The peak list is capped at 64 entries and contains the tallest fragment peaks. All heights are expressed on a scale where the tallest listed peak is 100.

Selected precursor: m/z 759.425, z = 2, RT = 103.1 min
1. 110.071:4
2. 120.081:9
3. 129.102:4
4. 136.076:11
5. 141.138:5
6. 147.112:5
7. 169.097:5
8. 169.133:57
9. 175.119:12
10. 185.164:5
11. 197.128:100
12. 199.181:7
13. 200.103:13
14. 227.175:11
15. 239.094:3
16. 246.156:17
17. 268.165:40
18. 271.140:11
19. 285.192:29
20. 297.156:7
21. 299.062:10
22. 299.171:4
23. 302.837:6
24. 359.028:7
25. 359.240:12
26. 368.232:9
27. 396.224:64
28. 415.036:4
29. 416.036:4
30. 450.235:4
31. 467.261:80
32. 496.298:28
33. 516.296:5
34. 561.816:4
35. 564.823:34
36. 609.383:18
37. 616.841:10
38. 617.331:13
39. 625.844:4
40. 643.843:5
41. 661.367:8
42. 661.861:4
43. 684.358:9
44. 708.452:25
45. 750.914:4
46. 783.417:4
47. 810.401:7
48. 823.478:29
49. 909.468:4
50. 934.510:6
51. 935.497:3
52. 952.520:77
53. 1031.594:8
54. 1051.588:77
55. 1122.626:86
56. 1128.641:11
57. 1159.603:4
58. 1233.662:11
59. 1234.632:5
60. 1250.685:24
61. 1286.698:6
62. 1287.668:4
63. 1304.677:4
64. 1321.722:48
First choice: (+26.02)-VAAQAVEDVLHIAR
Probability correct: 0.85
Alternatives: another sequence or form, probability 0.15
Modifications: an acetaldehyde adduct on the N-terminus
Calculated monoisotopic mass: 1516.8362 Da
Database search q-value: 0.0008
Source protein: NAD kinase 2, mitochondrial (Nadk2, Q8C5H8)
Location: 336-349
Residues whose order the peaks leave open: V1-A2
Fragment matches: 175.119 -> y1, 246.156 -> y2, 359.240 -> y3, 496.298 -> y4, 609.383 -> y5, 708.452 -> y6, 823.478 -> y7, 952.520 -> y8, 1051.588 -> y9, 1122.626 -> y10, 561.816 -> y10^2, 1250.685 -> y11, 625.844 -> y11^2, 1321.722 -> y12, 661.367 -> y12^2, 197.128 -> b2, 268.165 -> b3, 396.224 -> b4, 467.261 -> b5, 810.401 -> b8, 909.468 -> b9, 1159.603 -> b11, 934.510 -> y8-H2O, 935.497 -> y8-NH3, 1233.662 -> y11-NH3, 616.841 -> y11-H2O^2, 617.331 -> y11-NH3^2, 450.235 -> b5-NH3, 169.133 -> a2, 368.232 -> a4, 750.914 -> parent-NH3^2, 200.103 -> internal AQ, 271.140 -> internal AAQ, 299.171 -> internal QAV, 110.071 -> immonium H

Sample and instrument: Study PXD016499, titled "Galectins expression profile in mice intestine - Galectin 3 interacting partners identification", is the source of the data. The sample derives from Mus musculus. enzyme=trypsin. Ion dissociation was performed by HCD.